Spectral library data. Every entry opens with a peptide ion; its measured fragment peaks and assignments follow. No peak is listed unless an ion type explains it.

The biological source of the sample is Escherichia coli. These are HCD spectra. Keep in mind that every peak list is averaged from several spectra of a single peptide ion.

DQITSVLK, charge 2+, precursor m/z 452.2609
771.463;0.180 [y7-NH3]
660.429;1.000 [y6]
642.419;0.045 [y6-H2O]
547.345;0.961 [y5]
446.298;0.264 [y4]
385.742;0.081 [y7-H2O²⁺]
359.266;0.101 [y3]
357.177;0.049 [b3]
288.155;0.134 [internal-TSV]
270.145;0.123 [internal-TSV-H2O]
260.197;0.409 [y2]
245.093;0.046 [b2 iso1]
244.093;0.933 [b2]
242.186;0.058 [y2-H2O]
227.066;0.328 [b2-NH3]
226.082;0.178 [b2-H2O]
216.098;0.105 [a2]
215.139;0.074 [y4-NH3²⁺]
213.159;0.081 [internal-VL]
189.087;0.086 [internal-TS]
187.107;0.089 [internal-SV]
185.165;0.325 [internal-VL-CO]
171.077;0.062 [internal-TS-H2O]
Estimated probability: 99%

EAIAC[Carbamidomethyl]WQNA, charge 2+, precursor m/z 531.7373
545.238;0.046 [b5]
475.175;0.058 [internal-C[Carbamidomethyl]WQ]
418.155;0.053 [internal-AC[Carbamidomethyl]W]
385.207;0.044 [b4]
367.197;0.120 [b4-H2O]
345.159;0.065 [internal-IAC[Carbamidomethyl]]
314.171;0.100 [b3]
314.146;0.057 [y3-H2O]
296.160;0.216 [b3-H2O]
204.098;0.194 [y2]
201.087;0.261 [b2]
187.071;0.218 [y2-NH3]
186.087;0.045 [y2-H2O]
183.076;0.125 [b2-H2O]
173.092;0.163 [a2]
159.092;0.347 [W immonium]
133.043;0.089 [C(cam) immonium]
102.055;0.114 [a1]
101.071;0.119 [Q immonium]
90.055;0.045 [y1]
87.056;0.158 [N immonium]
86.097;1.000 [L/I immonium]
84.045;0.262 [E-H2O immonium]
Estimated probability: 99%

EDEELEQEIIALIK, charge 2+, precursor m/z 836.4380
1169.720;0.180 [y10]
1056.628;0.366 [y9]
927.588;0.252 [y8]
799.530;0.163 [y7]
670.488;0.171 [y6]
557.401;0.308 [y5]
503.161;0.160 [b4]
485.151;0.320 [b4-H2O]
444.318;0.627 [y4]
427.252;0.228 [internal-EIIA]
387.150;0.248 [internal-EQE]
374.119;0.530 [b3]
373.281;0.297 [y3]
369.140;0.329 [internal-EQE-H2O]
356.219;0.126 [internal-EII]
356.108;0.679 [b3-H2O]
260.197;0.575 [y2]
245.077;0.831 [b2]
227.066;1.000 [b2-H2O]
217.082;0.423 [a2]
147.113;0.837 [y1]
130.086;0.453 [y1-NH3]
129.102;0.632 [y1-H2O]
Estimated probability: 99%